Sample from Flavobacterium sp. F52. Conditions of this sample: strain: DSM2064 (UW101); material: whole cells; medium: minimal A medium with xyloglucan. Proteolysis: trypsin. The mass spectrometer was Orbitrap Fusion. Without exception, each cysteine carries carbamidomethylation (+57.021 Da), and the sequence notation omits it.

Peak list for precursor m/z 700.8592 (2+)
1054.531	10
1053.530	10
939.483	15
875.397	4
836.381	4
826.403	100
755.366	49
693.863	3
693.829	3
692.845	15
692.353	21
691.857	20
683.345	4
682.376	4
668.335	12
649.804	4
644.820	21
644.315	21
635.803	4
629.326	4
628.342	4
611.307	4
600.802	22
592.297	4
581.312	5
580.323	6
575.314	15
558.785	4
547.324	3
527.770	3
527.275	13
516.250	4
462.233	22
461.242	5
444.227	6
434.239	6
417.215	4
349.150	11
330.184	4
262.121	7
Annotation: y5 = 668.335, y6 = 755.366, y7 = 826.403, y8 = 939.483, y9 = 1053.530, y10(2+) = 600.802, y11(2+) = 644.315, b4 = 462.233, b5 = 575.314, y8-18(2+) = 461.242, y11-17(2+) = 635.803, b3-18 = 330.184, b4-18 = 444.227, b6-18 = 628.342, b6-17 = 629.326, a4 = 434.239, a5 = 547.324, precursor-18(2+) = 691.857, precursor-17(2+) = 692.353, int(SFN) = 349.150, y11(2+) isotope = 644.820, y9 isotope = 1054.531
Leading candidate: LSFNIASSYKDR
Probability: 0.99
Other contenders: none
PTMs: none; Elemental formula: C62H97N17O20; Theoretical neutral mass: 1399.7096 Da; Precursor mass error: -4.1 ppm; Share of listed intensity explained: 80%; Bond coverage: 7 of 11; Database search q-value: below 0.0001; Residues whose order the peaks leave open: S8-R12